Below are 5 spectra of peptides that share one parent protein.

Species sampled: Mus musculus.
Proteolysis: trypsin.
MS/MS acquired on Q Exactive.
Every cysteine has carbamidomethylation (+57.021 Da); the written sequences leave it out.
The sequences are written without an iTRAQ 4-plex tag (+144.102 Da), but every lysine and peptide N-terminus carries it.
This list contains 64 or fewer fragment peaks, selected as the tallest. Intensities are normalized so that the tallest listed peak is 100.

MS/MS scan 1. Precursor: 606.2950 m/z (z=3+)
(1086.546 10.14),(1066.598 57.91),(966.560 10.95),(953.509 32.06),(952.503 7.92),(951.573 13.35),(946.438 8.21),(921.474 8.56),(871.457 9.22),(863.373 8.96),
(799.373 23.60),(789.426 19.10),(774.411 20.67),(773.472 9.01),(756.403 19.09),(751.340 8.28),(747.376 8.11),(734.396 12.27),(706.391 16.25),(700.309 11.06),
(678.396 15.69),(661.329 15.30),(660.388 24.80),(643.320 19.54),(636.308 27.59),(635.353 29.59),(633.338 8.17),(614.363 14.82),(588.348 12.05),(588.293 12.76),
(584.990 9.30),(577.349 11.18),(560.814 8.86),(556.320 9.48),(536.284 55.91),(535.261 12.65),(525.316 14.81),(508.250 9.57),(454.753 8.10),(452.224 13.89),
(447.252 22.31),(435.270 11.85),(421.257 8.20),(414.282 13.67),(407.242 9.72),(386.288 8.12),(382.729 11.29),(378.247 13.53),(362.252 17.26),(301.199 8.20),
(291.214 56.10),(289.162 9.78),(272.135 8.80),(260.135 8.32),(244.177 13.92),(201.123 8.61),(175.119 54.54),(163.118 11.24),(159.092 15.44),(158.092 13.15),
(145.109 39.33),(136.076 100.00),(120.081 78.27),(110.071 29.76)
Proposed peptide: VYEVATFYTM[Oxidation]YNR (0.99)
Fragment matches: Imm-F at 120.081, Imm-Y at 136.076, cleaved tag at 145.109, y1-NH3 at 158.092, y1 at 175.119, b1 at 244.177, y2-NH3 at 272.135, y2 at 289.162, b2 at 407.242, y3 at 452.224, y4-CH4SO at 535.261, b3 at 536.284, b4 at 635.353, y5-CH4SO at 636.308, a5 at 678.396, y5 at 700.309, b5 at 706.391, b6-H2O at 789.426, y6-CH4SO at 799.373, y6 at 863.373, y7-CH4SO at 946.438

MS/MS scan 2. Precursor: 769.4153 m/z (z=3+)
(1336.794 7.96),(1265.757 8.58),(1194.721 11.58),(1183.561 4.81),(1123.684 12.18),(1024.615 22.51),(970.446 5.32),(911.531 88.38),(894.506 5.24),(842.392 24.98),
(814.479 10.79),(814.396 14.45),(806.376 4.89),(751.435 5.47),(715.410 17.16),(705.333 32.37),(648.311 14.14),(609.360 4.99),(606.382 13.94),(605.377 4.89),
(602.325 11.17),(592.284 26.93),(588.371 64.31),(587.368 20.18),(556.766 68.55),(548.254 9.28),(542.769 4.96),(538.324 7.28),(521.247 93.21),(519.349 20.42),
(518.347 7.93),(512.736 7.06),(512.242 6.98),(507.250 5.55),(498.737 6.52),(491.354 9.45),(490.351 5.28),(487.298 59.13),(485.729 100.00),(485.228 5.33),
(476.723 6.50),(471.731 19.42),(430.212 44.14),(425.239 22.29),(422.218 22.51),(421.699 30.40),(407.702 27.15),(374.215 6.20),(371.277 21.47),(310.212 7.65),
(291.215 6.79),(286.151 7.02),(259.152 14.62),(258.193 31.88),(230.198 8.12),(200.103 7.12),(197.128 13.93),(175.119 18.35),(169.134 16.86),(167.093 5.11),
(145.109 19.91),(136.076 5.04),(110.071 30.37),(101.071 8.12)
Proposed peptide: NYPEGHQAAAVLPVLDLAQR (0.99)
Fragment matches: Imm-Q at 101.071, Imm-H at 110.071, Imm-Y at 136.076, cleaved tag at 145.109, int(PV-CO) at 169.134, y1 at 175.119, int(PV) at 197.128, int(QA) at 200.103, b1 at 259.152, y2-NH3 at 286.151, int(VLP) at 310.212, y3 at 374.215, b6²⁺ at 421.699, b2 at 422.218, int(PVLD) at 425.239, b7-H2O²⁺ at 476.723, b7²⁺ at 485.729, y4 at 487.298, b8-H2O²⁺ at 512.242, b8-NH3²⁺ at 512.736, b8²⁺ at 521.247, int(PVLDL) at 538.324, b9-NH3²⁺ at 548.254, b9²⁺ at 556.766, b10²⁺ at 592.284, y5 at 602.325, int(PVLDLA) at 609.360, b4 at 648.311, b5 at 705.333, y6 at 715.410, a6 at 814.396, y7 at 814.479, b6 at 842.392, y8 at 911.531, b7 at 970.446, y9 at 1024.615, y10 at 1123.684, b10 at 1183.561, y11 at 1194.721, y12 at 1265.757, y13 at 1336.794

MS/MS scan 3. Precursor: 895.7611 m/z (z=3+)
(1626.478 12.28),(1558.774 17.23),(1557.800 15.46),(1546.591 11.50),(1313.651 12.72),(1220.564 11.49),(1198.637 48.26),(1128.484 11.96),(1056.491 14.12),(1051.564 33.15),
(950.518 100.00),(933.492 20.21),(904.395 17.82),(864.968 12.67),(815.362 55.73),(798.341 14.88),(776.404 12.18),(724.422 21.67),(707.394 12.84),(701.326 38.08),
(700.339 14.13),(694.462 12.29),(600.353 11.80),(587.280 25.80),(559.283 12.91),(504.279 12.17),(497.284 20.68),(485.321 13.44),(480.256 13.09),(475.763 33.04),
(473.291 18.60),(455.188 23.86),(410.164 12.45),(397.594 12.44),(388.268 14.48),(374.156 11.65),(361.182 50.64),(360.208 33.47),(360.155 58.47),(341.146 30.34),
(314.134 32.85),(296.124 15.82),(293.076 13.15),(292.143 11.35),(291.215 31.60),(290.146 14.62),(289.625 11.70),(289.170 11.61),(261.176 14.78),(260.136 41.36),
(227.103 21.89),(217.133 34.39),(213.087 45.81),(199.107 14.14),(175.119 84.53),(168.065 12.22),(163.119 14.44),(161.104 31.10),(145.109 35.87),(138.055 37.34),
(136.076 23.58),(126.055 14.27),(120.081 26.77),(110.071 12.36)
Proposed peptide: DTPENNPDTPFDFTPENYKR (0.99)
Fragment matches: Imm-F at 120.081, Imm-Y at 136.076, cleaved tag at 145.109, y1 at 175.119, int(TP) at 199.107, int(PD) at 213.087, int(PE) at 227.103, b1 at 260.136, int(PDT-H2O) at 296.124, int(PDT) at 314.134, int(PEN) at 341.146, int(PFD) at 360.155, b2 at 361.182, int(PENN) at 455.188, y6²⁺ at 475.763, a4 at 559.283, b4 at 587.280, b5 at 701.326, y4-NH3 at 707.394, y4 at 724.422, int(PENYK) at 776.404, b6-NH3 at 798.341, b6 at 815.362, y6-NH3 at 933.492, y6 at 950.518, y7 at 1051.564, b9 at 1128.484, y8 at 1198.637, y9 at 1313.651, y11 at 1557.800

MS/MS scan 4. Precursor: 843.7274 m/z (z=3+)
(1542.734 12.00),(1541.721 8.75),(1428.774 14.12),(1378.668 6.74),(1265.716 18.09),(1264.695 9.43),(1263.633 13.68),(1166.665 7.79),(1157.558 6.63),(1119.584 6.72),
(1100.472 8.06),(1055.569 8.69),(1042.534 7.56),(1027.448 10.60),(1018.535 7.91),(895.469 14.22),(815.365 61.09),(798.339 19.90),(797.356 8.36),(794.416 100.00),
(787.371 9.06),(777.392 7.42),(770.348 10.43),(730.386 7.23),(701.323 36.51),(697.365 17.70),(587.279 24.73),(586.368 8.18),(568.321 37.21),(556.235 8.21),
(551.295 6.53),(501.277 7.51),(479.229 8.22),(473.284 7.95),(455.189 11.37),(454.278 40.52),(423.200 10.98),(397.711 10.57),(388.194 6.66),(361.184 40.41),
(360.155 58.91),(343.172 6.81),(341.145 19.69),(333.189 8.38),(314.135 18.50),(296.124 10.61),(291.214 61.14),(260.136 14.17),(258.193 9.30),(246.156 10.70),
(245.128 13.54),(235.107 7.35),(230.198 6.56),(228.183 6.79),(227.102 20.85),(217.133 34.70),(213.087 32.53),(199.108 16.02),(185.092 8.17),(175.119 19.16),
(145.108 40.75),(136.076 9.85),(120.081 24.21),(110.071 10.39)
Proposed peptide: DTPENNPDTPFDFTPENYK (0.99)
Fragment matches: Imm-F at 120.081, Imm-Y at 136.076, cleaved tag at 145.108, int(PD-CO) at 185.092, int(TP) at 199.108, int(PD) at 213.087, int(PF-CO) at 217.133, int(PE) at 227.102, int(PF) at 245.128, b1 at 260.136, y1 at 291.214, int(PDT-H2O) at 296.124, int(PDT) at 314.135, a2 at 333.189, int(PEN) at 341.145, b2-H2O at 343.172, int(PFD) at 360.155, b2 at 361.184, y5²⁺ at 397.711, y2 at 454.278, int(PENN) at 455.189, y3-NH3 at 551.295, y3 at 568.321, b4 at 587.279, y4 at 697.365, b5 at 701.323, y5-NH3 at 777.392, a6 at 787.371, y5 at 794.416, b6-H2O at 797.356, b6-NH3 at 798.339, b6 at 815.365, y6 at 895.469, b8 at 1027.448, y7 at 1042.534, y8 at 1157.558

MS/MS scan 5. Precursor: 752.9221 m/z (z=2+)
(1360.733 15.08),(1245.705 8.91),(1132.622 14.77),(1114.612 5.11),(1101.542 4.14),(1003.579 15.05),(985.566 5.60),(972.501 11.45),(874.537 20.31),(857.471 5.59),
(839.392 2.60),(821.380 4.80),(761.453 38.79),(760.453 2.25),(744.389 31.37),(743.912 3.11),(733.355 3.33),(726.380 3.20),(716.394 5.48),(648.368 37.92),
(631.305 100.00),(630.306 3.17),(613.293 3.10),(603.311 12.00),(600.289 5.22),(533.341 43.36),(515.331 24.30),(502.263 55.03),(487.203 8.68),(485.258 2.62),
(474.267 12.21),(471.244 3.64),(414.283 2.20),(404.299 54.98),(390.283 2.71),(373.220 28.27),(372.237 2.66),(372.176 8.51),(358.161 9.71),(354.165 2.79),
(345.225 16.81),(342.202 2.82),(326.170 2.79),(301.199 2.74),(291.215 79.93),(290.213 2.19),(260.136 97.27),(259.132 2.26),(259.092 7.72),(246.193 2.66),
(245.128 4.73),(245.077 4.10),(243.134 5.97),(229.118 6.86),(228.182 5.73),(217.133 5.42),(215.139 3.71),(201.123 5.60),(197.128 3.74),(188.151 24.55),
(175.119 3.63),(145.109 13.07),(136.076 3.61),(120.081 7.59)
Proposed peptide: DIEEIIDELK (0.99)
Fragment matches: cleaved tag at 145.109, int(ID-CO) at 201.123, int(IE-CO) at 215.139, int(ID) at 229.118, int(IE) at 243.134, int(DE) at 245.077, int(EE) at 259.092, b1 at 260.136, y1 at 291.215, int(IID) at 342.202, a2 at 345.225, int(IEE-H2O) at 354.165, int(IDE) at 358.161, int(IEE) at 372.176, b2 at 373.220, y2 at 404.299, int(EIID) at 471.244, a3 at 474.267, int(IEEI) at 485.258, b3 at 502.263, y3-H2O at 515.331, y3 at 533.341, a4 at 603.311, b4-H2O at 613.293, b4 at 631.305, y4 at 648.368, a5 at 716.394, b5-H2O at 726.380, precursor-H2O²⁺ at 743.912, b5 at 744.389, y5 at 761.453, b6 at 857.471, y6 at 874.537, b7 at 972.501, y7-H2O at 985.566, y7 at 1003.579, b8 at 1101.542, y8-H2O at 1114.612, y8 at 1132.622, y9 at 1245.705

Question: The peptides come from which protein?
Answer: NADH dehydrogenase [ubiquinone] flavoprotein 2, mitochondrial (Ndufv2, Q9D6J6).

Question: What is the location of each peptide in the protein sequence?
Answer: DTPENNPDTPFDFTPENYK (42-60), DTPENNPDTPFDFTPENYKR (42-61), NYPEGHQAAAVLPVLDLAQR (68-87), VYEVATFYTMYNR (111-123), DIEEIIDELK (199-208).

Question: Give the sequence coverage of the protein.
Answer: The peptides cover 63 of the 248 residues, i.e. 25%.